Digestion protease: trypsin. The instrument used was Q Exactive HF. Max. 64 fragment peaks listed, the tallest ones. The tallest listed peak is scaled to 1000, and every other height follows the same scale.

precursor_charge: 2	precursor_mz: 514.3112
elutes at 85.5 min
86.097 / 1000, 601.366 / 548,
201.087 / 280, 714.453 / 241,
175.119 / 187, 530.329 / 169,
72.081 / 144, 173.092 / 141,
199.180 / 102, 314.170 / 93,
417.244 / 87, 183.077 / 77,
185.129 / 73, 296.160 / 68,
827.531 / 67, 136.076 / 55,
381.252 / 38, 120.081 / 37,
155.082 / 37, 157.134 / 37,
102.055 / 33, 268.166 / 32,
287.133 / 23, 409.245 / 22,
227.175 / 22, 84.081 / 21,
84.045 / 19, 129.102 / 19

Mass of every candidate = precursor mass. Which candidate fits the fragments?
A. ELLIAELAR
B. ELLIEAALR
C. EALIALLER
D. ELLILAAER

Choice C, EALIALLER. Matching b and y ions: 1 for A, 1 for B, 8 for C and 1 for D.

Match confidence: confident
Fragment matches:
E-H2O immonium 84.045
L/I immonium 86.097
a1 102.055
int(AL-CO) 157.134
a2 173.092
y1 175.119
b2-H2O 183.077
int(AL) 185.129
int(LI-CO) 199.180
b2 201.087
int(LI) 227.175
y2-NH3 287.133
b3-H2O 296.160
b3 314.170
b4-H2O 409.245
y3 417.244
y4 530.329
y5 601.366
y6 714.453
y7 827.531